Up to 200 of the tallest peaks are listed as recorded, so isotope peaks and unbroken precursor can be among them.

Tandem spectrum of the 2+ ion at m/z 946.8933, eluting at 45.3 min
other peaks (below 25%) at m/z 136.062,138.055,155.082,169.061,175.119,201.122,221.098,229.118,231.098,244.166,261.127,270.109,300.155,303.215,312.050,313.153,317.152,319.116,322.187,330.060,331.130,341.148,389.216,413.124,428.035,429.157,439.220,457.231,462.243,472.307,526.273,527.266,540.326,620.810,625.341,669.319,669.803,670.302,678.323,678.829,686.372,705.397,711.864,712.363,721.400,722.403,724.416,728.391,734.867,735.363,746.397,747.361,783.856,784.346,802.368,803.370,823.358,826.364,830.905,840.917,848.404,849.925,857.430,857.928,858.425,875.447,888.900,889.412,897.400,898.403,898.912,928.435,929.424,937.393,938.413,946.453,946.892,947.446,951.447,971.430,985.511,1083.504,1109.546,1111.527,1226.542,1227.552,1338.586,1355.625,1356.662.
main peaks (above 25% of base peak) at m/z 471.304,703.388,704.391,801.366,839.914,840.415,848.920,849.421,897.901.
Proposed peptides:
#1 EVIDAS(ph)DKEGMS(ph)PAKR: very high, 99%
Modified residues: phosphorylation on S6 and phosphorylation on S12
Molecular formula: C71H123N21O33P2S
Explained intensity: 22%
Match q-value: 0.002
Observed mass: 1891.772 Da
Order not fixed by the main ion series: E1-V2, I3-D4, A5-D7, K8-E9, G10-S12, P13-A14
Peak annotations:
* 175.12 = y1
* 201.12 = a2
* 229.12 = b2
* 300.16 = IDA internal
* 303.22 = y2
* 439.22 = b4-H2O
* 457.23 = b4
* 471.30 = y4
* 472.31 = y4 isotope
* 540.33 = y5-H3PO4
* 669.80 = y12-H3PO4^2+
* 670.30 = y12-H3PO4^2+ isotope
* 728.39 = y7-H3PO4
* 783.86 = y14-H3PO4^2+
* 826.36 = y7
* 857.43 = y8-H3PO4
* 897.90 = parent-H3PO4^2+
* 898.40 = parent-H3PO4^2+ isotope
* 898.91 = parent-H3PO4^2+ 2nd isotope
* 937.39 = y8-H2O
* 946.89 = parent^2+
* 1083.50 = y9
* 1338.59 = y12-H3PO4

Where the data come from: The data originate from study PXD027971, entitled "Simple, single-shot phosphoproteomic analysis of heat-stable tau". The study covers Macaca mulatta and Rattus norvegicus. Recorded for this sample: material: dorsolateral prefrontal cortex; time: 7 years of age; age group: young; extract: heat-stable fraction, TiO2 phosphopeptide enrichment. enzyme=trypsin. The experiment used Q Exactive as its mass spectrometer.